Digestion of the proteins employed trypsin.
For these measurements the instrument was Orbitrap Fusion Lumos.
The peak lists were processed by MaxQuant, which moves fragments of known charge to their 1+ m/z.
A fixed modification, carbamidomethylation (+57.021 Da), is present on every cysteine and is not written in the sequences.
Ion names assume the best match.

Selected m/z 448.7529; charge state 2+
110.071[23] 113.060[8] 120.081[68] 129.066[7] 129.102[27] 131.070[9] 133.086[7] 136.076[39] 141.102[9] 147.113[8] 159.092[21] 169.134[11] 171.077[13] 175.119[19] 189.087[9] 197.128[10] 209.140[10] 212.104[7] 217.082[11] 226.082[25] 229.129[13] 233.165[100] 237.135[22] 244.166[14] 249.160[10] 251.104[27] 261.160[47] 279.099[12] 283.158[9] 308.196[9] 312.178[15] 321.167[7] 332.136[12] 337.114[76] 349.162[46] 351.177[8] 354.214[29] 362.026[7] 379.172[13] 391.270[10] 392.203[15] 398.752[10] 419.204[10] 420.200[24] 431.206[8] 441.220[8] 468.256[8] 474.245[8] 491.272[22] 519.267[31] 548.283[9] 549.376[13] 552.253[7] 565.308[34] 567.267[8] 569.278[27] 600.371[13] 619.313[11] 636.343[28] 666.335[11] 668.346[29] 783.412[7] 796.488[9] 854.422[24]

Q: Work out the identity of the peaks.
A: {"y3 +HVV": 354.21, "y4 +N": 468.26, "y5 +P": 565.31, "y5²⁺": 283.16, "y6 +A": 636.34, "y7 +F": 783.41, "b2 +IF": 261.16, "y5-NH3": 548.28, "y6-NH3": 619.31, "a2": 233.17, "int. PNH": 349.16, "int. NHV": 351.18, "int. APNH": 420.20, "imm H": 110.07, "imm F": 120.08}

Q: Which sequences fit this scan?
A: IFAPNHVV (very high)